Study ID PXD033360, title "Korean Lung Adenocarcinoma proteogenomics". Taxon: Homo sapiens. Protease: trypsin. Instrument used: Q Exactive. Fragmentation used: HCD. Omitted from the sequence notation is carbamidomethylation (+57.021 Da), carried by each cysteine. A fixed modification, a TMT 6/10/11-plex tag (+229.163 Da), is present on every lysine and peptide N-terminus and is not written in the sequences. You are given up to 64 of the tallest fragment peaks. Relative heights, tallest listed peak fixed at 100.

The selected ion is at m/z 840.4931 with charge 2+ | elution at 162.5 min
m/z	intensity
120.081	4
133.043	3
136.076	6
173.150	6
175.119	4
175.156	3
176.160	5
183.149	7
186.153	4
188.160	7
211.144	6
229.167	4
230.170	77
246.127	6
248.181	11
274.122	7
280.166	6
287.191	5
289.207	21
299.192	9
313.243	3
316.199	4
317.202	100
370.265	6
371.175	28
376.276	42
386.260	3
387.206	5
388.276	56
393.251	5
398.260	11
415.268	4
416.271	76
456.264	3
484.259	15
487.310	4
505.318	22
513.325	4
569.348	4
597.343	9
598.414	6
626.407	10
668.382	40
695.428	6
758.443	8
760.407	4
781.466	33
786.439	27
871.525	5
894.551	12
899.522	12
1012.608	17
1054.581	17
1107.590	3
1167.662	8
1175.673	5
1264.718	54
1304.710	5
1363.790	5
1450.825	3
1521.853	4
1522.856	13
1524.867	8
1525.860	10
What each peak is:
- 376.276: y1 +K
- 505.318: y2 +E
- 668.382: y3 +Y
- 781.466: y4 +L
- 894.551: y5 +I
- 1054.581: y6 +C
- 1167.662: y7 +L
- 1264.718: y8 +P
- 1363.790: y9 +V
- 317.202: b1 +S
- 416.271: b2 +V
- 513.325: b3 +P
- 626.407: b4 +L
- 786.439: b5 +C
- 899.522: b6 +I
- 1012.608: b7 +L
- 1175.673: b8 +Y
- 1304.710: b9 +E
- 487.310: y2-H2O
- 398.260: b2-H2O
- 289.207: a1
- 388.276: a2
- 598.414: a4
- 758.443: a5
- 871.525: a6
- 183.149: PL-CO internal
- 211.144: PL internal
- 246.127: LC-CO internal
- 274.122: LC internal
- 371.175: PLC internal
- 387.206: LCI internal
- 484.259: PLCI internal
- 597.343: PLCIL internal
- 760.407: PLCILY internal
- 133.043: Imm-C(cam)
- 136.076: Imm-Y
- 230.170: intact tag
Best candidate: SVPLCILYEK
Estimated confidence: almost certain, 99%
Mods: only the fixed ones | Molecular formula: C72[13C]8H132N14[15N]2O20S | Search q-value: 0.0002 | From protein: Protein-glutamine gamma-glutamyltransferase 2 (TGM2, P21980) | Position in protein: 541-550 | Organism: Homo sapiens | Stretches of unproven order: none